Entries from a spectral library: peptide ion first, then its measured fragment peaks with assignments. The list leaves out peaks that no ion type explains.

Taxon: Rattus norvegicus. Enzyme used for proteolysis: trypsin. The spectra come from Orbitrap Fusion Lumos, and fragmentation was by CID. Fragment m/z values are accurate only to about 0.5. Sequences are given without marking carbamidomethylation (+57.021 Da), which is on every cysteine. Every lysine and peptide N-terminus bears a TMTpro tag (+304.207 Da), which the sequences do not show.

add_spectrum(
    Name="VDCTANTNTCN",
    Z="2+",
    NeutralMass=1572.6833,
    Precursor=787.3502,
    mz_array=[293.08, 394.07, 404.31, 490.29, 508.27, 509.21, 519.33, 609.27, 679.23, 706.21, 723.20, 851.47, 965.47, 1066.56, 1180.57, 1281.62],
    intensity_array=[39.7, 33.8, 35.1, 46.1, 51.9, 24.0, 25.9, 35.9, 41.0, 25.5, 58.0, 100.0, 56.4, 39.9, 33.8, 46.2],
    assignment=["y2", "y3", "b1", "y4-H2O", "y4", "y4 isotope", "b2", "y5", "b3", "y6-NH3", "y6", "b5", "b6", "b7", "b8", "b9"]
)
Confidence: very high